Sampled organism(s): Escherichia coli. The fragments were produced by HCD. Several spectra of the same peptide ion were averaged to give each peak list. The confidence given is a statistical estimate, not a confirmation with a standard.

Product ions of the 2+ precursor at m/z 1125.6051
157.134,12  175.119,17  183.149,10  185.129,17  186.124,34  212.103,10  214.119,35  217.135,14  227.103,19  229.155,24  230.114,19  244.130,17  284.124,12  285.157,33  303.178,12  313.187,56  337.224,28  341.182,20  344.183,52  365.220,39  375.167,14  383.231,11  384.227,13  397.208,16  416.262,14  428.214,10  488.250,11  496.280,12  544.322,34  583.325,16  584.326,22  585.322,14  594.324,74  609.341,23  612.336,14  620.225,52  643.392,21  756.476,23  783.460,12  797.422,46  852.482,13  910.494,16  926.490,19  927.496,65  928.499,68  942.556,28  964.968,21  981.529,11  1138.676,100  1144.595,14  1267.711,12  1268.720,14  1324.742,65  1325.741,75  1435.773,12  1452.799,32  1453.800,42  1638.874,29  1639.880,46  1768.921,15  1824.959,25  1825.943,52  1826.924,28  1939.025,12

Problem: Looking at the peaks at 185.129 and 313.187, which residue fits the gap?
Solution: The spacing of 128.058 matches glutamine (Q), whose residue mass is 128.059.

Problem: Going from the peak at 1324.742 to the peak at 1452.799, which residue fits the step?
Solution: The residue mass of glutamine (Q) is 128.059, which matches the gap of 128.057.

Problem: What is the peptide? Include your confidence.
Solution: {"ALQIGEWQGEPVWLVQLQR": 0.99}

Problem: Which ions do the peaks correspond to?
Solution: 1138.676 -> y9, 1325.741 -> y11 M+1, 594.324 -> b6-H2O, 1324.742 -> y11, 313.187 -> b3, 1825.943 -> y15 M+1, 1639.880 -> y13 M+1, 1453.800 -> y12 M+1, 544.322 -> y4, 1452.799 -> y12, 1638.874 -> y13, 942.556 -> y7, 1826.924 -> y15 M+2, 1824.959 -> y15, 756.476 -> y6, 643.392 -> y5, 185.129 -> b2, 175.119 -> y1, 1268.720 -> y10 M+1, 416.262 -> y3, 612.336 -> b6, 284.124 -> internal-GEP, 303.178 -> y2, 157.134 -> a2, 1435.773 -> y12-NH3, 1267.711 -> y10, 428.214 -> internal-QIGE

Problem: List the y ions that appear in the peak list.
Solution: y1, y2, y3, y4, y5, y6, y7, y9, y10, y11, y12, y13 and y15.

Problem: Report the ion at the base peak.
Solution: Peak at m/z 1138.676, assigned y9: the last 9 residues (PVWLVQLQR), charge 1+.

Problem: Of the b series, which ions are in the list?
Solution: b2, b3 and b6.

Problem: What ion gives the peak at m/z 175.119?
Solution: The signal at m/z 175.119 is annotated y1: the last residue (R), charge 1+.